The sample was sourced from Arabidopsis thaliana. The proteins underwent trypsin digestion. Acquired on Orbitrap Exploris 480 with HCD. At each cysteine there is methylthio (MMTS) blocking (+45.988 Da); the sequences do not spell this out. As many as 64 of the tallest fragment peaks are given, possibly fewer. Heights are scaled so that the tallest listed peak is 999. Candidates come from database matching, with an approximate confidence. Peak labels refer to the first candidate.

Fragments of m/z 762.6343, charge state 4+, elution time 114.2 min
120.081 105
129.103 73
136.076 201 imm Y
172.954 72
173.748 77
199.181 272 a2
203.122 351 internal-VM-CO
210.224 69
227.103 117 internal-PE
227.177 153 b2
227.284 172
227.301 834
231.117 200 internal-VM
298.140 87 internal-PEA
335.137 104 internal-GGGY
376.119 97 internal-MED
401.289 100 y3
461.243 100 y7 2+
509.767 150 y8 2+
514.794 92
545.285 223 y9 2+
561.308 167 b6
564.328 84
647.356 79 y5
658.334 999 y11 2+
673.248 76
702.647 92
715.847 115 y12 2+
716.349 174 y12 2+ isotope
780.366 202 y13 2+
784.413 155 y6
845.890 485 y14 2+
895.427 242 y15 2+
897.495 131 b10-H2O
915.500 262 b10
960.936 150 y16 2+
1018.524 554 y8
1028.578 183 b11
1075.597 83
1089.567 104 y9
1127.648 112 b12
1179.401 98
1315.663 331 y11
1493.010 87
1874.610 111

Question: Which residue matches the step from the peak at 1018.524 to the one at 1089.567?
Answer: The separation is 71.043, consistent with alanine (A) at residue mass 71.037.

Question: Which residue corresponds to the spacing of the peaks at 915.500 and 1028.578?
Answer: Subtraction gives 113.078, which matches the residue mass of leucine or isoleucine (L/I) (113.084).

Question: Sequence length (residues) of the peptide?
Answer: Residue count: 28.

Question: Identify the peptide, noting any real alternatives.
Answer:
* ILGGGYPLGSLVMVMEDPEAPHHMDLLR (secure, 99%)